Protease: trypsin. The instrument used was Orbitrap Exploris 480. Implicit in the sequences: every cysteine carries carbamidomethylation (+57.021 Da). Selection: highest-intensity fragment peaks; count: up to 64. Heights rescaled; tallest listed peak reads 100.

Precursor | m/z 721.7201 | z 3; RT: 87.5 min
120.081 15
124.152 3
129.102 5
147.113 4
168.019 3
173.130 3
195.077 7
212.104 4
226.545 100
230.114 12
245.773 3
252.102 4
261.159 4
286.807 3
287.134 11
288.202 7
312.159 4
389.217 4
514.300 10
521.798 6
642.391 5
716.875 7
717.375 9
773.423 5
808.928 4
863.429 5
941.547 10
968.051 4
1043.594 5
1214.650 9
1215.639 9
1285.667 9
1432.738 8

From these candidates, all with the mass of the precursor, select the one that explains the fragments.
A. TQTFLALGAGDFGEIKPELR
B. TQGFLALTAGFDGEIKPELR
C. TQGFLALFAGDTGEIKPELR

C, namely TQGFLALFAGDTGEIKPELR. The b and y ion matches total 5 for A, 10 for B and 13 for C.

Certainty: very high, 99%
Fragment annotation: 288.202 y2 +LR; 514.300 y4 +PE; 642.391 y5 +K; 941.547 y8 +GEI; 521.798 y9++ +T; 1214.650 y11 +GD; 1285.667 y12 +A; 1432.738 y13 +F; 716.875 y13++; 773.423 y14++ +L; 808.928 y15++ +A; 230.114 b2 +TQ; 287.134 b3 +G; 212.104 b2-H2O; 261.159 internal FL; 389.217 internal GFLA; 120.081 F immonium; 717.375 y13++ 13C